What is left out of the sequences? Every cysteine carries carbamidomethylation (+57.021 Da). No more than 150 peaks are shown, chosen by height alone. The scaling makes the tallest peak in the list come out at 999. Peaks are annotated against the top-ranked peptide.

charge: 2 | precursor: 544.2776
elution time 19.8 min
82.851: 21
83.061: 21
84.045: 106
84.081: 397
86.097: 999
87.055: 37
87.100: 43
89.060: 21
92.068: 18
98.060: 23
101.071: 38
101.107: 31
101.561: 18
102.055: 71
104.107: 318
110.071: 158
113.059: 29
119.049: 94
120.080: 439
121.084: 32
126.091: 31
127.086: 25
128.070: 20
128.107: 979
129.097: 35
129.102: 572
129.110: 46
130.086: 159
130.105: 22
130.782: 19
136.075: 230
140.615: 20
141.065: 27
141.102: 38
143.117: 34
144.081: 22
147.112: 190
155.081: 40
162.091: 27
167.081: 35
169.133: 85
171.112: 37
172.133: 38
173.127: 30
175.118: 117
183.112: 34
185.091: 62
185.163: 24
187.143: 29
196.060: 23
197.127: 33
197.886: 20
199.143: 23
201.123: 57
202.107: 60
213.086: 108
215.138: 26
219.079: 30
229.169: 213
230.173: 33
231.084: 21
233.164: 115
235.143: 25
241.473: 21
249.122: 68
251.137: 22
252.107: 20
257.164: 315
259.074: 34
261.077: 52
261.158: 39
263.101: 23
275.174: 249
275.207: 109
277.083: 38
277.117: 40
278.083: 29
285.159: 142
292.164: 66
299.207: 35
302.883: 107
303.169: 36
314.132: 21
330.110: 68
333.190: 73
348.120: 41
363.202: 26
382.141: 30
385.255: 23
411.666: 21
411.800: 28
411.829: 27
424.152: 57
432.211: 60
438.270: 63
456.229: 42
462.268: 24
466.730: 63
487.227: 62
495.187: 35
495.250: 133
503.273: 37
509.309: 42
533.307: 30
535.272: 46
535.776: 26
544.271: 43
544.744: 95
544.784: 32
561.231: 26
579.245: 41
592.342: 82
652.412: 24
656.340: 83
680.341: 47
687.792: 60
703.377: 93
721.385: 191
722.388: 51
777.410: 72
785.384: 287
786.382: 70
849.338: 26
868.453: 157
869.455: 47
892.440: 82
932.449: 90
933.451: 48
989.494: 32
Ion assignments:
y1: 147.11
y2: 275.21
y3: 438.27
y4: 509.31
y5: 656.34
y6: 785.38
y7: 932.45
y7^2: 466.73
b2: 303.17
b3: 432.21
b4: 579.25
y1-H2O: 129.10
y1-NH3: 130.09
y5-CH4SO: 592.34
y6-CH4SO: 721.39
y7-CH4SO: 868.45
b2-H2O: 285.16
b4-H2O: 561.23
a1: 128.11
a2: 275.17
p-H2O^2: 535.27
internal-M(ox)A: 219.08
internal-FE-CO: 249.12
internal-EM(ox)-H2O: 259.07
internal-EM(ox): 277.08
internal-FE: 277.12
internal-YK: 292.16
internal-EM(ox)A-H2O: 330.11
internal-EM(ox)A: 348.12
internal-AYK: 363.20
internal-M(ox)AY: 382.14
internal-FEM(ox): 424.15
internal-FEM(ox)A: 495.19
immonium E-H2O: 84.05
immonium K-NH3: 84.08
immonium L/I: 86.10
immonium K: 101.11
immonium E: 102.06
immonium F: 120.08
immonium Y: 136.08
immonium L/I isotope: 87.10
immonium F isotope: 121.08
a1 isotope: 129.11
y1-H2O isotope: 130.11
p-H2O^2 isotope: 535.78
y6-CH4SO isotope: 722.39
y6 isotope: 786.38
y7-CH4SO isotope: 869.46
y7 isotope: 933.45
Best match: (ac)-LFEM(ox)AYKK - 90%
PTMs: acetylation on the N-terminus and oxidation on M4 | Chemical formula: C51H78N10O14S | Theoretical neutral mass: 1086.5420 Da | Precursor error: -1.2 ppm | Intensity explained: 62% | Source protein: Stress-70 protein, mitochondrial (Hspa9, P38647) | Protein's organism: Mus musculus | Measured neutral mass: 1086.541 Da | Order not shown by the fragments: none

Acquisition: The specimen is from Mus musculus. Sample details: treatment: anti-MCCA antibody pull-down. Cleaved with trypsin. Fragmentation by HCD; spectra measured on Q Exactive.